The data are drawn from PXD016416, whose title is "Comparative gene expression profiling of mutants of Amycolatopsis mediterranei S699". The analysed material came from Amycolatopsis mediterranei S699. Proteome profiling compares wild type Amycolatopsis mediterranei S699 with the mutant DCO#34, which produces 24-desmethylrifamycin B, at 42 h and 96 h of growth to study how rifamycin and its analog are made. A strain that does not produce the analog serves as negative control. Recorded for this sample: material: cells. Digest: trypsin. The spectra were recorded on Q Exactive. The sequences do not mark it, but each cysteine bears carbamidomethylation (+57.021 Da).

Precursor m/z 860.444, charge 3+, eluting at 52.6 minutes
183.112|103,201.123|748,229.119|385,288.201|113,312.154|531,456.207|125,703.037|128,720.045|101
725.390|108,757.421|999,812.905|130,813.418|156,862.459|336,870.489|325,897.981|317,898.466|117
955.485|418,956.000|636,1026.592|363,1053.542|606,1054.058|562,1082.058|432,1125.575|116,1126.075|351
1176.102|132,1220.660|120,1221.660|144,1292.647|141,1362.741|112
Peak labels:
288.201  y2
757.421  y7
870.489  y8
1026.592  y10
1220.660  y12
1362.741  y14
862.459  y17^2
897.981  y18^2
1053.542  y21^2
1125.575  y23^2
1176.102  y24^2
229.119  b2
955.485  b10
1082.058  b23^2
312.154  b3-H2O
456.207  b5-H2O
201.123  a2
1221.660  y12 M+1
Top candidate: EVTSGPVDAVFDAAGHGVLPGSVELR
Match confidence: 99%
Mods: none
Elemental formula: C113H179N31O38
Calculated mass: 2578.3027 Da
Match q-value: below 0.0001
Species: Amycolatopsis mediterranei
Order not shown by the fragments: E1-V2, S4-G5, P6-D8, F11-D12, G15-H16, G17-V18, P20-V23, L25-R26